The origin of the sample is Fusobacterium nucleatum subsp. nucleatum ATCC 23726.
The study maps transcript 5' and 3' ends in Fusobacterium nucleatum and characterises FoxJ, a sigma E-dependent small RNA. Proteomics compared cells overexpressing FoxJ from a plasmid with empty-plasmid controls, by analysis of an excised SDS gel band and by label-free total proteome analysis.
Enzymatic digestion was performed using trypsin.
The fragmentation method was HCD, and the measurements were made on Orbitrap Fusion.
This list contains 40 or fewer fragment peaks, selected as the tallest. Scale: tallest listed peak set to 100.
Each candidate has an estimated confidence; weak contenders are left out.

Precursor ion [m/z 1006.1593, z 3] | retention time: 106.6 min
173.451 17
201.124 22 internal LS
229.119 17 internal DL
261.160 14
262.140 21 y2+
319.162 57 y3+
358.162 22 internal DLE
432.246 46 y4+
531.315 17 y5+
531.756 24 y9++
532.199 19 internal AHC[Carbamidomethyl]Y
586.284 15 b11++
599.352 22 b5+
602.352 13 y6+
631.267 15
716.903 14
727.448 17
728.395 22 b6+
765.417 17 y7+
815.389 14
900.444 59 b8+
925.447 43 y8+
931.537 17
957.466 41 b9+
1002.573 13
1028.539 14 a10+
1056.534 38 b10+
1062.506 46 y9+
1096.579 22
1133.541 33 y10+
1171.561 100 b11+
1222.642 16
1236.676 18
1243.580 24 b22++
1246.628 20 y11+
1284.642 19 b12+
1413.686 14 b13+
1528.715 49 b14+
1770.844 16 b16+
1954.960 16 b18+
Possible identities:
#1 RLSLEEGDGVDLEDLELAHC[Carbamidomethyl]YAVLGDK [toss-up]
#2 RLSLEEGDGVDLEDIELAHC[Carbamidomethyl]YAVLGDK [toss-up]
These differ only by I and L, which have the same mass.
Observed mass: 3015.456 Da